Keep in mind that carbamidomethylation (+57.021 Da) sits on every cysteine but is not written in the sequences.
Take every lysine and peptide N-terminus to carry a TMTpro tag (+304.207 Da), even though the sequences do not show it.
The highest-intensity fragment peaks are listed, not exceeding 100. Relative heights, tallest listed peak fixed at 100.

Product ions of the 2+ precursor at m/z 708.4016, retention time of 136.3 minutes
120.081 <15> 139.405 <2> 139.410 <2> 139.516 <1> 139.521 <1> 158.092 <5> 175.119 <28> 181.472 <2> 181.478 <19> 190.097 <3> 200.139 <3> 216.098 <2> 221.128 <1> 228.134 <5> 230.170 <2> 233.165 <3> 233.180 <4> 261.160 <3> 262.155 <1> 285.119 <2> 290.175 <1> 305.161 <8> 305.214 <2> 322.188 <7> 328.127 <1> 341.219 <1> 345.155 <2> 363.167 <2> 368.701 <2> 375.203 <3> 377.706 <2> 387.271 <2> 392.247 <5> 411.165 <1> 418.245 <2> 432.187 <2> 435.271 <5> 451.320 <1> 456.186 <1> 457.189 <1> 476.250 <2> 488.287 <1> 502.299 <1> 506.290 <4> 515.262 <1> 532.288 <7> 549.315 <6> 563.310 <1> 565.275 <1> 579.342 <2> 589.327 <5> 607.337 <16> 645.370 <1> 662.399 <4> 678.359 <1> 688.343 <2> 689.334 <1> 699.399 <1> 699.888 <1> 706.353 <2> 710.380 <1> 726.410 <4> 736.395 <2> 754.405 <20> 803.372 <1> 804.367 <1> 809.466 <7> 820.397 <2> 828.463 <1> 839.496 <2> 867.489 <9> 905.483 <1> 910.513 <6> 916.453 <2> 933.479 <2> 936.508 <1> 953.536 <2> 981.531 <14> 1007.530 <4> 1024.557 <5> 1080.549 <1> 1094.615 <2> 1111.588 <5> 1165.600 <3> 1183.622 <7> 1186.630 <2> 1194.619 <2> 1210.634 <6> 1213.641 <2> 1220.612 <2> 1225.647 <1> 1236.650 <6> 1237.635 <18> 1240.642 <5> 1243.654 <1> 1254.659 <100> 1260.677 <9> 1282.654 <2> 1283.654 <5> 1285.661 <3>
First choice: SNTFLNIFR, confident, 99%
Mods: only the fixed ones; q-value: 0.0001; Measured neutral mass: 1414.789 Da; Residues whose order the peaks leave open: none
Fragment matches:
ion	m/z
y1 +R	175.12
y2 +F	322.19
y3 +I	435.27
y4 +N	549.32
y5 +L	662.40
y6 +F	809.47
y7 +T	910.51
y8 +N	1024.56
b1 +S	392.25
b2 +N	506.29
b3 +T	607.34
b4 +F	754.41
b5 +L	867.49
b6 +N	981.53
b7 +I	1094.62
y1-NH3	158.09
y2-NH3	305.16
y3-NH3	418.25
y4-NH3	532.29
y5-NH3	645.37
y8-NH3	1007.53
b3-H2O	589.33
b4-H2O	736.40
a3	579.34
a4	726.41
a5	839.50
a6	953.54
precursor-H2O^2	699.40
precursor-NH3^2	699.89
int(LNI)	341.22
int(NTF-H2O)	345.16
int(NTF)	363.17
int(FLN)	375.20
int(NTFL)	476.25
int(FLNI)	488.29
F immonium	120.08
cleaved tag	305.21

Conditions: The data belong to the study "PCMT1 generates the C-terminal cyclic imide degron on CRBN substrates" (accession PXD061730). Species listed for the study: Homo sapiens and Mus musculus. Recorded for this sample: run type: fraction series; material: hippocampus; tmt channels: wild type and Crbn knockout mice (4 each); fraction: 14. Protease used: trypsin. These are HCD spectra acquired on Orbitrap Eclipse.